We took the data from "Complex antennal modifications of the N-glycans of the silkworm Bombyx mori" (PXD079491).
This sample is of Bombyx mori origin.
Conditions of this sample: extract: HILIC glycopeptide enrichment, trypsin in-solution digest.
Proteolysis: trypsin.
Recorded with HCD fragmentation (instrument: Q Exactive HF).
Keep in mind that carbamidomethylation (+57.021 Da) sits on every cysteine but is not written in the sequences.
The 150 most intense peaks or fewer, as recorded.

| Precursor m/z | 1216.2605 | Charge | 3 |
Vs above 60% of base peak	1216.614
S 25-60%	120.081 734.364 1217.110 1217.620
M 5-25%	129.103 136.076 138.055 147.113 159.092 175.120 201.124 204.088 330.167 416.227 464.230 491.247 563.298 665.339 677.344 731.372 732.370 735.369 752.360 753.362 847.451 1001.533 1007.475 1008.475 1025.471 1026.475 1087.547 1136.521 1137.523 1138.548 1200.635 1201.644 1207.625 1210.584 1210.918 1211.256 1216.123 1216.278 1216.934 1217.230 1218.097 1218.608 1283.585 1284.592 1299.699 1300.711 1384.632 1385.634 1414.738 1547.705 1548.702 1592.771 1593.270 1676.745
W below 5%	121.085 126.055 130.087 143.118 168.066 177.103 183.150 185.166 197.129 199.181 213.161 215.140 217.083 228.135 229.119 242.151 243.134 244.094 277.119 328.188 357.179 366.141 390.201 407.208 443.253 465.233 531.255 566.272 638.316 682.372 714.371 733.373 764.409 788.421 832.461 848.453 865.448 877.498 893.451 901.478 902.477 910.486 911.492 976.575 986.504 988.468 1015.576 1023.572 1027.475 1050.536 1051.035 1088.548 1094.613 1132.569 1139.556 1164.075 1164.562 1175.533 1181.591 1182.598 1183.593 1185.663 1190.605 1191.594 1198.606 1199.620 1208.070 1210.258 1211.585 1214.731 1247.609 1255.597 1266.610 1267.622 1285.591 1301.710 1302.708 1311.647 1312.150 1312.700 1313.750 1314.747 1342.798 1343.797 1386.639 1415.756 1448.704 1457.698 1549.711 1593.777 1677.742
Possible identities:
* DYDKPIQQVLVDLTDGGLEYTFECIGNVGTMR (near certain, 99%)
Elemental formula: C159H248N40O54S2
Monoisotopic mass: 3645.7331 Da
Matched intensity: 41%
Bond coverage: 19 of 31
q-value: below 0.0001
Residues the ladder does not order: D1-Q8, T14-L18, T30-M31
Fragment matches: imm F (120.08); imm F isotope (121.09); imm Y (136.08); y_1 (175.12); int. VL-28 (185.17); int. LT-18 (197.13); int. DL-28 (201.12); int. VL (213.16); int. LT (215.14); int. TD (217.08); int. QV (228.14); int. DL (229.12); int. LE (243.13); int. FE (277.12); int. LVD (328.19); y_6-18(2+) (330.17); y_3 (407.21); y_4 (464.23); y_4 isotope (465.23); y_5 (563.30); y_6 (677.34); y_7 (734.36); y_7 isotope (735.37); b_13(2+) (764.41); y_8 (847.45); y_8 isotope (848.45); b_8 (988.47); y_9 (1007.48); y_9 isotope (1008.48); b_19(2+) (1050.54); b_19(2+) isotope (1051.04); b_9 (1087.55); b_9 isotope (1088.55); y_10 (1136.52); y_10 isotope (1137.52); b_21(2+) (1182.60); b_10 (1200.64); p-18(3+) (1210.26); p-17(3+) (1210.58); p-17(3+) isotope (1210.92); p-17(3+) 2nd isotope (1211.26); p-17(3+) 3rd isotope (1211.59); b_22-17(2+) (1247.61); y_11 (1283.59); y_11 isotope (1284.59); y_11 2nd isotope (1285.59); b_11 (1299.70); b_11 isotope (1300.71); b_11 2nd isotope (1301.71); b_11 3rd isotope (1302.71); b_23-18(2+) (1311.65); b_23-18(2+) isotope (1312.15); y_12 (1384.63); y_12 isotope (1385.63); y_12 2nd isotope (1386.64); b_12 (1414.74); y_13 (1547.71); y_13 isotope (1548.70); y_13 2nd isotope (1549.71); y_14 (1676.75); y_14 isotope (1677.74)
Another precursor seems to contribute: LGADVTAIEFLTSIGGVGIDGEVAK (2+, m/z 1216.66): y_1 (147.11); b_3 (242.15); b_4 (357.18); y_8 (788.42); y_11 (1001.53); y_13 (1201.64)